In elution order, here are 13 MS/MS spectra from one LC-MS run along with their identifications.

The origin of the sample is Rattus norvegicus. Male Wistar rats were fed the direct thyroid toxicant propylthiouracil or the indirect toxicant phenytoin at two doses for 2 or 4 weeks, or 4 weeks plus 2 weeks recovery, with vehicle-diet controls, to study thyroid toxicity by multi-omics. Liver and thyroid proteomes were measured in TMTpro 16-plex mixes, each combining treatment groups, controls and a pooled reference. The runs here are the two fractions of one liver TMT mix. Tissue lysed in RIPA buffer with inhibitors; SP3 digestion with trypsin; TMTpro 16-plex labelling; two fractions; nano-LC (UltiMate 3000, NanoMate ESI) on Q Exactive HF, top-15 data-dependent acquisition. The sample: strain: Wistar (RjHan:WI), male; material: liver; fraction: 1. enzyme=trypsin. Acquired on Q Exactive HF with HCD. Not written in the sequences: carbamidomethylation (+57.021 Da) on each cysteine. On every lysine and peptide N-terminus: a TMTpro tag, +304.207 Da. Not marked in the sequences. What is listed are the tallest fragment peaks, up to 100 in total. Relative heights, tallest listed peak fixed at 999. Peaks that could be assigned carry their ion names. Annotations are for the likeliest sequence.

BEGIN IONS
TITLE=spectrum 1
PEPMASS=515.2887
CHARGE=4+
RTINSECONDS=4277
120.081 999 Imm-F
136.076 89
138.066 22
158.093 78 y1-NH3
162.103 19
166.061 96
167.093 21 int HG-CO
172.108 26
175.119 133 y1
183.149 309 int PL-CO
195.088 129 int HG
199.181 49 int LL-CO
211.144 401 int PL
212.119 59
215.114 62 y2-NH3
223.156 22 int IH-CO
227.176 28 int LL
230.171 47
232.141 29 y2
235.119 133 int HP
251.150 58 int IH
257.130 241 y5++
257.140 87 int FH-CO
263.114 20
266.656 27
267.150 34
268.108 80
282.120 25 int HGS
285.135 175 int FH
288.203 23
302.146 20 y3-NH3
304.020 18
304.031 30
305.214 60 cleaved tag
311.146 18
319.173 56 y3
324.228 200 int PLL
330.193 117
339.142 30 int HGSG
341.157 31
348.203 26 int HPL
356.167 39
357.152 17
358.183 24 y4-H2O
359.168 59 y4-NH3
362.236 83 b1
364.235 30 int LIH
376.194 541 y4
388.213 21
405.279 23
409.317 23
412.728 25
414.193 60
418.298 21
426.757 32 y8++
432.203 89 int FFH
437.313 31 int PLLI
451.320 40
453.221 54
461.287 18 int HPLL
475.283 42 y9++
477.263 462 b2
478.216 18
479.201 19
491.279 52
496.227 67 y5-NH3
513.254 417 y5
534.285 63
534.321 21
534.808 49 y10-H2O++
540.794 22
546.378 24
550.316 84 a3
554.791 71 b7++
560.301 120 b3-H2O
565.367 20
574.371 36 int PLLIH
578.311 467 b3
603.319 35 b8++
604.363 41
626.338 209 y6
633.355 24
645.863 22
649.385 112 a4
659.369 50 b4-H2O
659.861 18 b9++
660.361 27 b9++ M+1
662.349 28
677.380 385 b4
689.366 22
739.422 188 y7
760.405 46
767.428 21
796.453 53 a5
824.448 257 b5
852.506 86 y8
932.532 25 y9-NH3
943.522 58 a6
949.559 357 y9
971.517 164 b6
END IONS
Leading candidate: GDTVFFHPLLIHGSGR with an M+1 precursor
Confidence in the match: 99%

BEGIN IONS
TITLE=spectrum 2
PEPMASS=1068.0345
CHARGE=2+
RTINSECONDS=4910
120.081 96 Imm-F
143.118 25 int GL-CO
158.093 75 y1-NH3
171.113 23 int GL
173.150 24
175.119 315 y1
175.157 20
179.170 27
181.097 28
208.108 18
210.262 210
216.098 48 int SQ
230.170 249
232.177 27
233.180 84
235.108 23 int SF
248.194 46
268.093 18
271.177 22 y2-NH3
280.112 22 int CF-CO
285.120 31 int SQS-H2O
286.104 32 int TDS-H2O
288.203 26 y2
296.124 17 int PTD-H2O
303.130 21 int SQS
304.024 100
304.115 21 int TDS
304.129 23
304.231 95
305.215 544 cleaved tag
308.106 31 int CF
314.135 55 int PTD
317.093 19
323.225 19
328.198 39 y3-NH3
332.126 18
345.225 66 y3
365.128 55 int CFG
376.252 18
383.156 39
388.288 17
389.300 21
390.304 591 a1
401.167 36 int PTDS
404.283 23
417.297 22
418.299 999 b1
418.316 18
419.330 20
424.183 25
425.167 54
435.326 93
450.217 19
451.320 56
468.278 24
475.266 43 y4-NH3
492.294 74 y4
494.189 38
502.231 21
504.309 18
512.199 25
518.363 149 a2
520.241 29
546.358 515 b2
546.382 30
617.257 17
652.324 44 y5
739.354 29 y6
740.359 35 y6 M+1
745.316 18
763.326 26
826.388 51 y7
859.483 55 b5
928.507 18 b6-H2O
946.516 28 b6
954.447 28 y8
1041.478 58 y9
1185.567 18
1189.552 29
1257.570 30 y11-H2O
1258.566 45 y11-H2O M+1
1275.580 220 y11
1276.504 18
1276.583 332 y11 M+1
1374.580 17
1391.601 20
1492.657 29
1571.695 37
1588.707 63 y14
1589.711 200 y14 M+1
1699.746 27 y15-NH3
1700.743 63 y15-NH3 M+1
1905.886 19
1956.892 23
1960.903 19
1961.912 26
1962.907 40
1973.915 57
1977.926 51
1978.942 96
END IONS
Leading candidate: LQPTDSFSQSSCFGLR with an M+1 precursor
Confidence in the match: 99%

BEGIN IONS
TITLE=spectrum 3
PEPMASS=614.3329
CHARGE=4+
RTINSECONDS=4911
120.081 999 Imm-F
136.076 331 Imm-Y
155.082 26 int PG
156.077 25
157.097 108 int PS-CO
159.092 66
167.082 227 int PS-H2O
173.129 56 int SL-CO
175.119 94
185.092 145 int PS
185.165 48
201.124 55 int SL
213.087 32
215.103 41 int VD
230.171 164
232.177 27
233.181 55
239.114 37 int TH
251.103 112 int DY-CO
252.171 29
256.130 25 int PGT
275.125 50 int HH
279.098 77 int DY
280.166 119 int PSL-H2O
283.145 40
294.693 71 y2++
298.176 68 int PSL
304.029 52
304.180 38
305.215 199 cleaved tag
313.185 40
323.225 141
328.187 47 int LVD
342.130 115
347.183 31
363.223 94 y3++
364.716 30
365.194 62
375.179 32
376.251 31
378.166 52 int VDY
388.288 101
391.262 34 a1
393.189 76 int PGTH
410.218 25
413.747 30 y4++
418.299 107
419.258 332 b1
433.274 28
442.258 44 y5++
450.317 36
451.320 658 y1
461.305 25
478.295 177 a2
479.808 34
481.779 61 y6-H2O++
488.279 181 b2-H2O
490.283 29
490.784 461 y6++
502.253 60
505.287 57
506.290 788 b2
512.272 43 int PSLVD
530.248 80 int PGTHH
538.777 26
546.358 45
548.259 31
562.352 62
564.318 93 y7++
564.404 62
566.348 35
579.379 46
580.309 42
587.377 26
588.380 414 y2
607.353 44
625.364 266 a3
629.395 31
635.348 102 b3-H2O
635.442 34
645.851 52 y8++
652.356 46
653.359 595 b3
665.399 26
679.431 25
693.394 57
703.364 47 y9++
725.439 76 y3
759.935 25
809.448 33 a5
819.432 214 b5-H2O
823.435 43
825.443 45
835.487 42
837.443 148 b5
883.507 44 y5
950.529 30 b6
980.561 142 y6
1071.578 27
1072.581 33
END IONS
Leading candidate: NSFPSLVDYFPGTHHK
Confidence in the match: 99%

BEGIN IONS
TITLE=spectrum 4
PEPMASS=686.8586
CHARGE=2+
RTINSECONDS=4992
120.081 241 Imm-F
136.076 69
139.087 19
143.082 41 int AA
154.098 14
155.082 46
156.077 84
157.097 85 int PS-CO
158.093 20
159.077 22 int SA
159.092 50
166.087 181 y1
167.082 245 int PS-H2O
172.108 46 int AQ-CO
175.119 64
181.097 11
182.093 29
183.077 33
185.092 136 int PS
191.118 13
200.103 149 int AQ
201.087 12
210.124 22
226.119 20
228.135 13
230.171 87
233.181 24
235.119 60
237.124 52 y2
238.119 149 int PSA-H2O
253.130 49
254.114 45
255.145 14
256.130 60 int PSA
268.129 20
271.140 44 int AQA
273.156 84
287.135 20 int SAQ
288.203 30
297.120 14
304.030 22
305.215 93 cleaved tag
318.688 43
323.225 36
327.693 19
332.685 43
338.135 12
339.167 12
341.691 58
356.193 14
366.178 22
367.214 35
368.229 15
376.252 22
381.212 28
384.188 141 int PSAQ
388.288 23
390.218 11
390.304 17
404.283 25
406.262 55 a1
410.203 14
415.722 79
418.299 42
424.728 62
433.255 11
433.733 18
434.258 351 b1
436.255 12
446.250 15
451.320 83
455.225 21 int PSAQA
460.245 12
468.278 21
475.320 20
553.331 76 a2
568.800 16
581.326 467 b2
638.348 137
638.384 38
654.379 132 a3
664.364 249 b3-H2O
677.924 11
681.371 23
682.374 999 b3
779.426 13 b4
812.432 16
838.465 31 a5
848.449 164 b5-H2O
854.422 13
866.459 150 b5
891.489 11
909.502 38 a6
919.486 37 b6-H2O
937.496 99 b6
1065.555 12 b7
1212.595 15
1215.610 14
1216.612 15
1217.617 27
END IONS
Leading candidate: EFTPSAQAAF
Confidence in the match: 99%

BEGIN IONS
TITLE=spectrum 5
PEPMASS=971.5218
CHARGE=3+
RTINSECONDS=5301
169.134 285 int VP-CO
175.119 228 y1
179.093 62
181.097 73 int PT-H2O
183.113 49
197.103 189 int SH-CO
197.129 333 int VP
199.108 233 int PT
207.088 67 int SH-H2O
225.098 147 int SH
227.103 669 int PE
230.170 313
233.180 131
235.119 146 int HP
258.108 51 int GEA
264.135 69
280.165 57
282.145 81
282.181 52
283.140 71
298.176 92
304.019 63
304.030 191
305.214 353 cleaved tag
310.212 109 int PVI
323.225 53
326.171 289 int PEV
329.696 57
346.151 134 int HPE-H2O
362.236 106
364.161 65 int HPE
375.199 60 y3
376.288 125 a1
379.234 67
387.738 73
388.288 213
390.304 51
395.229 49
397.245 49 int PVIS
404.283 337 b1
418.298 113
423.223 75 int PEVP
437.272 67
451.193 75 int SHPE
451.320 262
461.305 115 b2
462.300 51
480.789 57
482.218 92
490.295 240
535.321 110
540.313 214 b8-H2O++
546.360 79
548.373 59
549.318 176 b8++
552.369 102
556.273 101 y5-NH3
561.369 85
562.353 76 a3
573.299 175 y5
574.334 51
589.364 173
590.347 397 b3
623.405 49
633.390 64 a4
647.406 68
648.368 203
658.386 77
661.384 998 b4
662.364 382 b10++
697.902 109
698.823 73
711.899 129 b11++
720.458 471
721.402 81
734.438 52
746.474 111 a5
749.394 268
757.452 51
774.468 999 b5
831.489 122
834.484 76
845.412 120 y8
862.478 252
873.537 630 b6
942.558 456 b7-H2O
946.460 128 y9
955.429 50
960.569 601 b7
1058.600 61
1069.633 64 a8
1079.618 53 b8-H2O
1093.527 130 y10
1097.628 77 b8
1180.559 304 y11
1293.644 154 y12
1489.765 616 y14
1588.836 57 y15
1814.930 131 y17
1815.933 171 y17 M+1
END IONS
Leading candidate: VGEALVSHPEVPVISFTGSQPTAER with an M+1 precursor
Confidence in the match: 99%

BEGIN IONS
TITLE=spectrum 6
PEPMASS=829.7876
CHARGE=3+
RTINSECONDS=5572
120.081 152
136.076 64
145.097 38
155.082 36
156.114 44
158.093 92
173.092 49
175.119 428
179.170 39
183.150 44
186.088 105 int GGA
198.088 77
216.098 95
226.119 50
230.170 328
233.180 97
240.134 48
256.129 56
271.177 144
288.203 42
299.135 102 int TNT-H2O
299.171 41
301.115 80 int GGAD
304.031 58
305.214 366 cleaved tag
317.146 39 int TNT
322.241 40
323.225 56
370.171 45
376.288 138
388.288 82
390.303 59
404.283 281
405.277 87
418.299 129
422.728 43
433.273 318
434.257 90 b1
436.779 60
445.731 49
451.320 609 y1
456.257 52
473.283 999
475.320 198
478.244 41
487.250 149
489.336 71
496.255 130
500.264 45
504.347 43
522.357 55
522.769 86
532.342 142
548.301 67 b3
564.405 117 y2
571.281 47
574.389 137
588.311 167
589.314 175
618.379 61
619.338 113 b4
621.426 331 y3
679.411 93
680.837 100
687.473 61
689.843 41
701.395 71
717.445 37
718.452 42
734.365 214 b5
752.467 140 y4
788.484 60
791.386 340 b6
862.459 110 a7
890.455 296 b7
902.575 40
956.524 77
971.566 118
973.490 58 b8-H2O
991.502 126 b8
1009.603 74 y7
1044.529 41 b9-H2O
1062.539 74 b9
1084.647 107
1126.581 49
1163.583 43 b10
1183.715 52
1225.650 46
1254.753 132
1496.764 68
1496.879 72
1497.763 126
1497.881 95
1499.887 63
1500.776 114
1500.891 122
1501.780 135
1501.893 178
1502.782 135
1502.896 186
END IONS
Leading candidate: EGGADGVTATNTVSGLMGLK with an M+1 precursor
Confidence in the match: 99%

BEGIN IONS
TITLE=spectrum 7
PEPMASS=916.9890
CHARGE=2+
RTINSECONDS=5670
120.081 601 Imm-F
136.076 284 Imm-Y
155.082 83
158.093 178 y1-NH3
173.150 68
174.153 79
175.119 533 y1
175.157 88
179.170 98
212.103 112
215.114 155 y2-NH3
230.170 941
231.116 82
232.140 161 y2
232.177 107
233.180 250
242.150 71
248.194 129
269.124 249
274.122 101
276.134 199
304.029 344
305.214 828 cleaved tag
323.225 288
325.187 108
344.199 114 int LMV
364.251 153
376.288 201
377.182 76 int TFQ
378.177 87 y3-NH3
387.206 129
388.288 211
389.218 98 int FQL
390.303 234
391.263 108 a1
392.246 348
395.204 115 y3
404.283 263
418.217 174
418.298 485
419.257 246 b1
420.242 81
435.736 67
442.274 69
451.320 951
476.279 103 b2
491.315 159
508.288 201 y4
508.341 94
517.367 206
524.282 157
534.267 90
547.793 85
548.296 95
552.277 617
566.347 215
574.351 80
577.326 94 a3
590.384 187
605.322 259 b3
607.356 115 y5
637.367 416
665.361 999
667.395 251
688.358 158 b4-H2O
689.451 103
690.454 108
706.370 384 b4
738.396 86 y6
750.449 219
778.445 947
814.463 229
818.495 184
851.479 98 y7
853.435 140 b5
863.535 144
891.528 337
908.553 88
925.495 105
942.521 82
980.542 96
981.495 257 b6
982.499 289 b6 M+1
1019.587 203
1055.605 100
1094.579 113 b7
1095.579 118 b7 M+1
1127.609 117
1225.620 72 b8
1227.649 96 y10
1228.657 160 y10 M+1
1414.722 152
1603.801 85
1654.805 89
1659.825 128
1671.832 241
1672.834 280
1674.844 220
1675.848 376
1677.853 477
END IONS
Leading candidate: NGETFQLMVLYGR with an M+1 precursor
Confidence in the match: 99%

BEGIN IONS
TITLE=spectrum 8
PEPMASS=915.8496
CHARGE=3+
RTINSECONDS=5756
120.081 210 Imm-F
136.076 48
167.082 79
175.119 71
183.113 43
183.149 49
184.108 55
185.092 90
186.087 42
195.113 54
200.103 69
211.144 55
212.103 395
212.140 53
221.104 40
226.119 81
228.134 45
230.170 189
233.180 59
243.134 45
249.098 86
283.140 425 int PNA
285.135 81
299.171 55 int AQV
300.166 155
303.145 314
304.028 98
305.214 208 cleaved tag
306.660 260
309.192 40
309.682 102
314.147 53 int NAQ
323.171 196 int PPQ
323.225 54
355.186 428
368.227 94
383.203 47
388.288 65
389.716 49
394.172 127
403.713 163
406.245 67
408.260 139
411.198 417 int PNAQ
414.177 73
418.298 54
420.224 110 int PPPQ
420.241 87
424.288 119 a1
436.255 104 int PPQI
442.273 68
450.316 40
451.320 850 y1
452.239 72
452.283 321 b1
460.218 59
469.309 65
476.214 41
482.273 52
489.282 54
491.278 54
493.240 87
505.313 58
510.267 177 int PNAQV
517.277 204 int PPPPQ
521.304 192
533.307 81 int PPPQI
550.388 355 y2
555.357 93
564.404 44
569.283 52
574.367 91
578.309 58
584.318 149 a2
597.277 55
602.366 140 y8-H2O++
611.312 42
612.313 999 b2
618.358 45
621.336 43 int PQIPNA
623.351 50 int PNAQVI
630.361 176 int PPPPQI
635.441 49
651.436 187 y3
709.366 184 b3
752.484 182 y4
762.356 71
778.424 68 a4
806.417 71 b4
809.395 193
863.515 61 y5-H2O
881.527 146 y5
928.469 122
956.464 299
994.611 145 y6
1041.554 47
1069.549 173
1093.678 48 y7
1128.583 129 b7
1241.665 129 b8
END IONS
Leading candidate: FCPPPPQIPNAQVIETTVK with an M+1 precursor
Confidence in the match: 99%

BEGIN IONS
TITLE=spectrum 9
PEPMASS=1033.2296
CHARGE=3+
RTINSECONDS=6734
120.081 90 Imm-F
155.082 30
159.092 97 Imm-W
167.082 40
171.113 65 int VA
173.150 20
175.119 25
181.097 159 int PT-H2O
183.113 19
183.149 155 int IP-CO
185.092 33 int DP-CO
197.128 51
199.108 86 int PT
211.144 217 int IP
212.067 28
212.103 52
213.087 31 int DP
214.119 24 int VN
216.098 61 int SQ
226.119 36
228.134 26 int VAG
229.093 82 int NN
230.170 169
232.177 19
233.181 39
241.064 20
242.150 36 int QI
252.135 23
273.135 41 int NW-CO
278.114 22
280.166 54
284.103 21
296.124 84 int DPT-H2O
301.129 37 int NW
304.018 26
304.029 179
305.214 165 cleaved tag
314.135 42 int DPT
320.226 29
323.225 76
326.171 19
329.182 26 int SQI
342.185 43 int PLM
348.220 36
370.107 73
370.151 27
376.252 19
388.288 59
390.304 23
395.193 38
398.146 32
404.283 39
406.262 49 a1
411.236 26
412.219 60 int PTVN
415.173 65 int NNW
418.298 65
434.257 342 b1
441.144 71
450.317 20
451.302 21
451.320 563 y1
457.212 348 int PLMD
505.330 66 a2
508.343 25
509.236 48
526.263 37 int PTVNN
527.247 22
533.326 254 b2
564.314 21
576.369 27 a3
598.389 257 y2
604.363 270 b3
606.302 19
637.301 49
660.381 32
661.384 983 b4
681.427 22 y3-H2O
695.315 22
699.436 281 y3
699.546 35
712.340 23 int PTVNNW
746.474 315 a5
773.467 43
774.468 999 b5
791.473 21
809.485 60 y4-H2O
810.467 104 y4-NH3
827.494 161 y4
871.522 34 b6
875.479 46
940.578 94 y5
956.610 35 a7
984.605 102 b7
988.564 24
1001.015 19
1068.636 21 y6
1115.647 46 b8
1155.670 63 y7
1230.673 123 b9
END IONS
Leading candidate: EVAGIPLMDPTVNNWSQIQTFK with an M+1 precursor
Confidence in the match: 98%

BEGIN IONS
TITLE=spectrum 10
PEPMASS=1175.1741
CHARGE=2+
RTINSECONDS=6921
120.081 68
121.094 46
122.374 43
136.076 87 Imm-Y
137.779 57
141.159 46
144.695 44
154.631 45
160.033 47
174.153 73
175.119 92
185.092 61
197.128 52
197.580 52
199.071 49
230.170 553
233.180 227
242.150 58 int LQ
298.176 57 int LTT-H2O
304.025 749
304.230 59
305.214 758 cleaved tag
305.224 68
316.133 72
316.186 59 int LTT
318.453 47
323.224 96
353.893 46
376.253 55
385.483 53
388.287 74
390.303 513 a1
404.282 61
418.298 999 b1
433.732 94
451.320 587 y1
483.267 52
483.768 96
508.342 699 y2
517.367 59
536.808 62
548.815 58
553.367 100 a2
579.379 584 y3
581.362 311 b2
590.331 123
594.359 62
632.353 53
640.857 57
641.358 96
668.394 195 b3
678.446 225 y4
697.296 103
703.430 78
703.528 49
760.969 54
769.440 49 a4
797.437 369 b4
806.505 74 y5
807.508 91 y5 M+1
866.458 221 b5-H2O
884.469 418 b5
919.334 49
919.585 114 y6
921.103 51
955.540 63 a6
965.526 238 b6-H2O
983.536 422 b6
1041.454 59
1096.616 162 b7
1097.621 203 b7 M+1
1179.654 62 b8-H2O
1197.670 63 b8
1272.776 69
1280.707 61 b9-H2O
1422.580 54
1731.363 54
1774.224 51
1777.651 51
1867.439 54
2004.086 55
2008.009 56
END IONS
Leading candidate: LYSESVLTTMLQVAGK with an M+1 precursor
Confidence in the match: 99%

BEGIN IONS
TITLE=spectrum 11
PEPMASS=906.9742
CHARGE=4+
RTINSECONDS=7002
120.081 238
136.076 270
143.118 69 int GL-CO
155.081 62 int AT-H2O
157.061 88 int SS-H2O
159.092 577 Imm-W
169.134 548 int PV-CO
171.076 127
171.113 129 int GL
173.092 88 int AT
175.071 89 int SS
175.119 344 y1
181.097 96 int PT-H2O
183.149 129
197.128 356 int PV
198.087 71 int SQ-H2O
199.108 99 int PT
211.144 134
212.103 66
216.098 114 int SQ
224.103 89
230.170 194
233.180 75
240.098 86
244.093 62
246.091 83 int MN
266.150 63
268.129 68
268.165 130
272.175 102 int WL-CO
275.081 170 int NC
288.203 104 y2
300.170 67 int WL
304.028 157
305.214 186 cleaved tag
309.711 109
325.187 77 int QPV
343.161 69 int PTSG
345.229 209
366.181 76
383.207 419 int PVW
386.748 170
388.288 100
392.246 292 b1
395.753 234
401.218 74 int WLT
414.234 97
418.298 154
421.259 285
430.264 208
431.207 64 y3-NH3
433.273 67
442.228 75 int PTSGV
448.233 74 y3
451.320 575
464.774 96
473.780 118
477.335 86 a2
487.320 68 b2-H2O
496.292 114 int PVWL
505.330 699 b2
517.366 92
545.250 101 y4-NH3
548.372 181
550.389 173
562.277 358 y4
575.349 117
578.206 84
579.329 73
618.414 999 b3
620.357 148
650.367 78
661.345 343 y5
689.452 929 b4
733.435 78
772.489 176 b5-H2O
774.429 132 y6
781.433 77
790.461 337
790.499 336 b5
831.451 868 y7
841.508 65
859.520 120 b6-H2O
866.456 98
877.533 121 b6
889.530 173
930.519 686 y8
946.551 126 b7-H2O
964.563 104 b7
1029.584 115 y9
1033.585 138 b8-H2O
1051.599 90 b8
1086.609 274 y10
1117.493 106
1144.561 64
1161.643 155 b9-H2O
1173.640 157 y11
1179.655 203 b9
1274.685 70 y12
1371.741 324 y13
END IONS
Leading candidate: SILATSSSQPVWLTAMNCPTSGVVGLVNCLR with an M+2 precursor
Confidence in the match: 95%
Close rivals: SILATSSSQPVWLTAMN(deam)CPTSGVVGLVNCLR with an M+1 precursor (prob. 5%)
Either deamidation, or the instrument picked a heavier isotope.

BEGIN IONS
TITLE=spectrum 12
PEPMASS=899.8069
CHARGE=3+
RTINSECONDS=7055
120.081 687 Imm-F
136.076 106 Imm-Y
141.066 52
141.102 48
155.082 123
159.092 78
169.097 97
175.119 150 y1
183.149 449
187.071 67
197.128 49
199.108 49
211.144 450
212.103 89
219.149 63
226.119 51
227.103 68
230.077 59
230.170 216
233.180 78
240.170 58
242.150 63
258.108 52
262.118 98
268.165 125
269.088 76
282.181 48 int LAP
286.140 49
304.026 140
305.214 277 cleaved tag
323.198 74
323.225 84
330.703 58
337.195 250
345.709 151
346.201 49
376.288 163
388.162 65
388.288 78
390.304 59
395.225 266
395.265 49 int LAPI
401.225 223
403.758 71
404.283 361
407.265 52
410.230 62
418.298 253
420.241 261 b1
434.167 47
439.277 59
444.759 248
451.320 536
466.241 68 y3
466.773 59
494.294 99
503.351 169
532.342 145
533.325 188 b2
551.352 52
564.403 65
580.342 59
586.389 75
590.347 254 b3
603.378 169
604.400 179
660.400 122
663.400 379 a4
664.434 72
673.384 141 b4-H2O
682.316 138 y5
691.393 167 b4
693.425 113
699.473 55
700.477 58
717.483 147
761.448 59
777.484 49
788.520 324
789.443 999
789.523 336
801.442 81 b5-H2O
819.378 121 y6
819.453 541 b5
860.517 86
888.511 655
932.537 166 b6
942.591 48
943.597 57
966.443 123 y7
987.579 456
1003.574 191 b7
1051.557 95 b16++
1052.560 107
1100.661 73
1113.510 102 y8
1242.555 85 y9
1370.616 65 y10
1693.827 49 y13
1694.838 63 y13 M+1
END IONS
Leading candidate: DLGTQLAPIIQEFFHSEQYR with an M+1 precursor
Confidence in the match: 99%

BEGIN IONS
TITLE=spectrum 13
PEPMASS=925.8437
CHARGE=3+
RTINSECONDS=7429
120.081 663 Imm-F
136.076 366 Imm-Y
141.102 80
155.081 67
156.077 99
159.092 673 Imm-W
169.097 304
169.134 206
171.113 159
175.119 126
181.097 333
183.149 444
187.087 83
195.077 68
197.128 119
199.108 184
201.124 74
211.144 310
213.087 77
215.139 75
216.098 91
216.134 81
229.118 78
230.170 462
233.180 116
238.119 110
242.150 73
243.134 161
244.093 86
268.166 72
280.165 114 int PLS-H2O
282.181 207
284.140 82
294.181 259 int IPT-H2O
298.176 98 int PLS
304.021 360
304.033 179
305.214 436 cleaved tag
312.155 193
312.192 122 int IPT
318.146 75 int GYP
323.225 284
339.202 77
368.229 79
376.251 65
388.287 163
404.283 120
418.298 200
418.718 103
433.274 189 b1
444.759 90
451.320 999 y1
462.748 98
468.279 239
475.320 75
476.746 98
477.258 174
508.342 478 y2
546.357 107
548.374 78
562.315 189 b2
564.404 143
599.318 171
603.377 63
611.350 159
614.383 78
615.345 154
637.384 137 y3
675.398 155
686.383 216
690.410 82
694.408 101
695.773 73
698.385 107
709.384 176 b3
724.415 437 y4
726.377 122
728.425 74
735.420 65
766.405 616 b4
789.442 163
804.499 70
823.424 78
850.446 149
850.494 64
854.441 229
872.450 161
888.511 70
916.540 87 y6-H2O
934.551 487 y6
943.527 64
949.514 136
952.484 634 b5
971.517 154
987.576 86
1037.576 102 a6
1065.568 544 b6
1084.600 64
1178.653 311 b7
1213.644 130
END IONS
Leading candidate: QEFGWIIPTLMGYPLSEGK with an M+1 precursor
Confidence in the match: 99%